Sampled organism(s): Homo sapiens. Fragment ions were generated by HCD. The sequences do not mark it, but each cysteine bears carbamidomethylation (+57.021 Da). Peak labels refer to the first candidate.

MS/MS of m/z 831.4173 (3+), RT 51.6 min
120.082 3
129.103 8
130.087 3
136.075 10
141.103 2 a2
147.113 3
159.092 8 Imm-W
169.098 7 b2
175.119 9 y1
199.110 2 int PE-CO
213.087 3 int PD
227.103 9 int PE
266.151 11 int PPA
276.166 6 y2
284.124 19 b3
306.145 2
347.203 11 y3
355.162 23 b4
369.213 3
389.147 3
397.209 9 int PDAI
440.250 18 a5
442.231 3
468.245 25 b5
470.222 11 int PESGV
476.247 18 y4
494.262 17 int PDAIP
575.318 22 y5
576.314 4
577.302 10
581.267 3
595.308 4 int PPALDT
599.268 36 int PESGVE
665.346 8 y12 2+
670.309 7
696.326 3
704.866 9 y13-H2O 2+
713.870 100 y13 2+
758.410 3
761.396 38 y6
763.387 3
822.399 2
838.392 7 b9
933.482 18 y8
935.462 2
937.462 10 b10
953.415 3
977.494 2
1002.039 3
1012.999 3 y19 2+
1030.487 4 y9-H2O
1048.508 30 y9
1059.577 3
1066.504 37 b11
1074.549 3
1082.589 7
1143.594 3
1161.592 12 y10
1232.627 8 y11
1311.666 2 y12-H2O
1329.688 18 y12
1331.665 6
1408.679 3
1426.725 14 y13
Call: APDAIPESGVEPPALDTAWVEATR
Chance of being right: 99%
Precursor error: +2.8 ppm
Share of listed intensity explained: 85%
Cleavages seen: 18 of 23
From protein: COP9 signalosome complex subunit 1 (GPS1, Q13098)
Residues whose order the peaks leave open: A1-P2, P6-G9, T17-A18